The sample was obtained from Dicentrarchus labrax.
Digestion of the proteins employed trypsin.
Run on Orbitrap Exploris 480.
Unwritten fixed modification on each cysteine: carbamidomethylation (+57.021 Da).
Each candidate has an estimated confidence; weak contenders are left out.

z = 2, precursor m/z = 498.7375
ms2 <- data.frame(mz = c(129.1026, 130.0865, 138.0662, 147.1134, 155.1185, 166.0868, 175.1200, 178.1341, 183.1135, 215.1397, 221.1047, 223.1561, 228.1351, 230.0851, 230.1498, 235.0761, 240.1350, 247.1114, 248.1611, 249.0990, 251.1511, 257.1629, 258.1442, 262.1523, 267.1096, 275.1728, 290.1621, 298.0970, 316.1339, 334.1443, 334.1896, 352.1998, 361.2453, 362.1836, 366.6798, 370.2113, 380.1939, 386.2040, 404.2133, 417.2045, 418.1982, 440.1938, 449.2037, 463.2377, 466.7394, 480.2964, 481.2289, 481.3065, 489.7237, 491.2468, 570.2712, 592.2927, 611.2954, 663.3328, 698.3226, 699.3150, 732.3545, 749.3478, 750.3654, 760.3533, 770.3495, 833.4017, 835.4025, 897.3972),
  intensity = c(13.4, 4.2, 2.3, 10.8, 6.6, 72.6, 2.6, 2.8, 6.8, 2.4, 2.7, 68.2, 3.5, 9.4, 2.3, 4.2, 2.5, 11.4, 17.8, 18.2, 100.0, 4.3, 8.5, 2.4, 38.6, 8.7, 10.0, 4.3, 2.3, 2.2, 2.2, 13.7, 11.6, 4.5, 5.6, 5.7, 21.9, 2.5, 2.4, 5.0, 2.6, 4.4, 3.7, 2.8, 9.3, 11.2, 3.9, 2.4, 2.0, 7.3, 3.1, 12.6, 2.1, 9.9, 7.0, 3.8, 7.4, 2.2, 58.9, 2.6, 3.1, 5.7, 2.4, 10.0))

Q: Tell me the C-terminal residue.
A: Lysine, i.e. K.

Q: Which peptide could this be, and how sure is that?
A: VM[+15.9949]SATSEQK
Probability correct: 0.99

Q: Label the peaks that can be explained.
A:
147.1134,y1 +K
275.1728,y2 +Q
404.2133,y3 +E
491.2468,y4 +S
592.2927,y5 +T
663.3328,y6 +A
750.3654,y7 +S
897.3972,y8 +M[+15.9949]
449.2037,y8^2
247.1114,b2 +VM[+15.9949]
334.1443,b3 +S
129.1026,y1-H2O
130.0865,y1-NH3
257.1629,y2-H2O
258.1442,y2-NH3
386.2040,y3-H2O
732.3545,y7-H2O
366.6798,y7-H2O^2
833.4017,y8-CH4SO
417.2045,y8-CH4SO^2
440.1938,y8-H2O^2
183.1135,b2-CH4SO
316.1339,b3-H2O
466.7394,prec-CH4SO^2

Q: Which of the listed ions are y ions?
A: y1, y2, y3, y4, y5, y6, y7 and y8.